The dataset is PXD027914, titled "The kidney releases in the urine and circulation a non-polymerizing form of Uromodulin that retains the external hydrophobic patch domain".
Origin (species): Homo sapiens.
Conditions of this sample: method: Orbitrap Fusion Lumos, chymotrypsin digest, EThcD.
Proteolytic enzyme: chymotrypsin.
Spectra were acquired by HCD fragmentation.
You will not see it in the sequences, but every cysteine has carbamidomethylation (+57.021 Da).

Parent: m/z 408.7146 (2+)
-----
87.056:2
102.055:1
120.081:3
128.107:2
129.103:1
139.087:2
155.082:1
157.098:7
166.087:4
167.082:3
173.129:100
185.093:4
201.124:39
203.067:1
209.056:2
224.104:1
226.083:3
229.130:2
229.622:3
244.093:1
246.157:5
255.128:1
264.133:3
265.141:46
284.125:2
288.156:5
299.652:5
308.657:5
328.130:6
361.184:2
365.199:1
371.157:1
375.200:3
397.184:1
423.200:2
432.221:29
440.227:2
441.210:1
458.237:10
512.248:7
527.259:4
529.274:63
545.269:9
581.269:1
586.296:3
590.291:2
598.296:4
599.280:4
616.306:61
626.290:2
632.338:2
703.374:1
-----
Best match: SLSPGERA - 99%
PTMs: none | Mass error: +1.1 ppm | Matched intensity: 84% | Bonds covered: 6 of 7 | Cleavage: one end was not made by the enzyme | Order not fixed by the main ion series: R7-A8
Interpreted peaks:
-----
87.056:2 = ?
102.055:1 = immonium E
120.081:3 = ?
128.107:2 = ?
129.103:1 = ?
139.087:2 = ?
155.082:1 = internal PG
157.098:7 = internal SP-CO
166.087:4 = ?
167.082:3 = internal SP-H2O
173.129:100 = a2
185.093:4 = internal SP
201.124:39 = b2
203.067:1 = ?
209.056:2 = ?
224.104:1 = ?
226.083:3 = ?
229.130:2 = y2-NH3
229.622:3 = ?
244.093:1 = ?
246.157:5 = y2
255.128:1 = ?
264.133:3 = ?
265.141:46 = y5 2+
284.125:2 = internal PGE
288.156:5 = b3
299.652:5 = y6-H2O 2+
308.657:5 = y6 2+
328.130:6 = ?
361.184:2 = ?
365.199:1 = y7 2+
371.157:1 = internal SPGE
375.200:3 = y3
397.184:1 = ?
423.200:2 = ?
432.221:29 = y4
440.227:2 = internal PGER
441.210:1 = ?
458.237:10 = ?
512.248:7 = y5-NH3
527.259:4 = ?
529.274:63 = y5
545.269:9 = ?
581.269:1 = ?
586.296:3 = ?
590.291:2 = ?
598.296:4 = y6-H2O
599.280:4 = y6-NH3
616.306:61 = y6
626.290:2 = ?
632.338:2 = ?
703.374:1 = ?
-----